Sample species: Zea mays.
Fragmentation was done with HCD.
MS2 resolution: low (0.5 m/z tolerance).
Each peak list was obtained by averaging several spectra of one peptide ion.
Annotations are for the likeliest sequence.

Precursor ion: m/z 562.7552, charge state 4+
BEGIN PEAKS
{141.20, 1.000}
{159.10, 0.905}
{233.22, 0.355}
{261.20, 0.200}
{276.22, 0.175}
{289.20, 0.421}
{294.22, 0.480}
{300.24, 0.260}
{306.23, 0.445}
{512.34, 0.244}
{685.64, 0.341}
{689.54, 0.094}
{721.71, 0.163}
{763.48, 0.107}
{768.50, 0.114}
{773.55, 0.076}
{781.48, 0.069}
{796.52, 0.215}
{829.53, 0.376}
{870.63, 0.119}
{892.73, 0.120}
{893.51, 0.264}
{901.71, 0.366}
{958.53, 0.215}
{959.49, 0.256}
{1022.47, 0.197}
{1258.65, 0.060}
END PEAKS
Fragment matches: 159.10 -> imm W; 276.22 -> y2-H2O; 294.22 -> y2; 300.24 -> b2; 512.34 -> y4; 721.71 -> b11^2+; 892.73 -> y14-H2O^2+; 893.51 -> y7; 901.71 -> y14^2+; 1022.47 -> y8
Call: IWFLDHNYHESM[Oxidation]FSMFK - fairly high; IWFLDHNYHESMFSM[Oxidation]FK - very low
Mods: oxidation on M12; Monoisotopic mass: 2246.9918 Da; Residues whose order the peaks leave open: I1-W2, L4-H9, M12-F13, S14-M15, F16-K17